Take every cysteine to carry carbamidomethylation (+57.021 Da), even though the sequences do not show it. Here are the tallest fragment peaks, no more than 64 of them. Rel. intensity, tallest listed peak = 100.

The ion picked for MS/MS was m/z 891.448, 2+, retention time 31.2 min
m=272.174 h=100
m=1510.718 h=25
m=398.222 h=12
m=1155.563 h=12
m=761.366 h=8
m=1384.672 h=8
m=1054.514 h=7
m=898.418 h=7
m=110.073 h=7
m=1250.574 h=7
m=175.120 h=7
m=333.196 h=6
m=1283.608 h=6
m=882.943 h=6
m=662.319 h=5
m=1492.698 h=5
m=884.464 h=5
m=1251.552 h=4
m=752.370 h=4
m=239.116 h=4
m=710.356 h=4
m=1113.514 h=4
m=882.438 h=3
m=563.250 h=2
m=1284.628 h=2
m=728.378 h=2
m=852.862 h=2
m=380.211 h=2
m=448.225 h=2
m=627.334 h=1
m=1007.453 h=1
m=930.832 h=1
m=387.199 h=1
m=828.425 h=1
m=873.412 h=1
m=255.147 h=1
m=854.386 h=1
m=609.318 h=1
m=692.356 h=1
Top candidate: FLHTQTGVSTWHDPR, 0.99
Modifications: none
Molecular formula: C80H116N24O23
Calculated monoisotopic mass: 1780.8645 Da
Share of listed intensity explained: 84%
Backbone bonds with an ion: 9 of 14
Observed mass: 1780.881 Da
Peak identities: 110.073 -> H immonium, 175.120 -> y1, 239.116 -> internal-HT, 255.147 -> y2-17, 272.174 -> y2, 380.211 -> b3-18, 387.199 -> y3, 398.222 -> b3, 609.318 -> b5-18, 627.334 -> b5, 728.378 -> b6, 752.370 -> y13-18^2, 761.366 -> y13^2, 882.438 -> prec-18^2, 882.943 -> prec-17^2, 884.464 -> b8, 898.418 -> y7, 1054.514 -> y9, 1155.563 -> y10, 1283.608 -> y11, 1384.672 -> y12, 1492.698 -> b13-18, 1510.718 -> b13

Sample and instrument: Species sampled: Homo sapiens. Precursor fragmentation: HCD.